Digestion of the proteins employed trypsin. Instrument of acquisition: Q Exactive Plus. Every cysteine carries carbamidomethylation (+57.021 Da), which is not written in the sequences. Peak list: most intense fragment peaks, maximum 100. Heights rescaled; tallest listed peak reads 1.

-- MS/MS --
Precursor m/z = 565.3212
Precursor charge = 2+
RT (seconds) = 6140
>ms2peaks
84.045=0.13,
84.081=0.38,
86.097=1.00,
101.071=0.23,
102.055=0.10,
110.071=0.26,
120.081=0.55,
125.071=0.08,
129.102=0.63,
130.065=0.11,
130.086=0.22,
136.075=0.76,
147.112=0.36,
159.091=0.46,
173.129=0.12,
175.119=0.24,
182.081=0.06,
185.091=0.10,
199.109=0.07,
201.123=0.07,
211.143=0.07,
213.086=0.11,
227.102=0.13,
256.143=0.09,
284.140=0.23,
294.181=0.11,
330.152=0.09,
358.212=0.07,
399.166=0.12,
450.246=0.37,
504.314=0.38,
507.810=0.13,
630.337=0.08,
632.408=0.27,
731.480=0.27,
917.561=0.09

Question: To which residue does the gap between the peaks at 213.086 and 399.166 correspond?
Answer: The observed gap, 186.080, agrees with the residue mass of tryptophan (W), 186.079.

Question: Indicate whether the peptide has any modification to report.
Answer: No.

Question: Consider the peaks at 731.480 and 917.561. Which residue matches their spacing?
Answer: The interval measures 186.081 and matches tryptophan (W), residue mass 186.079.

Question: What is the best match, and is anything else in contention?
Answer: DPWVKPLFK [99%]

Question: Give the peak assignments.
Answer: 147.112 -> y1 | 294.181 -> y2 | 504.314 -> y4 | 632.408 -> y5 | 731.480 -> y6 | 917.561 -> y7 | 507.810 -> y8²⁺ | 213.086 -> b2 | 399.166 -> b3 | 129.102 -> y1-H2O | 130.086 -> y1-NH3 | 185.091 -> a2 | 211.143 -> int. PL | 256.143 -> int. PW-CO | 284.140 -> int. PW | 358.212 -> int. PLF | 84.081 -> immonium K-NH3 | 86.097 -> immonium L/I | 120.081 -> immonium F | 159.091 -> immonium W

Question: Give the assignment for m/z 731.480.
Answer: Peak at m/z 731.480, assigned y6: the last 6 residues (VKPLFK), charge 1+.

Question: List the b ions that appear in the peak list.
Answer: b2 and b3.

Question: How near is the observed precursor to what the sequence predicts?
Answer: Expected m/z 565.3239; deviation -4.7 ppm.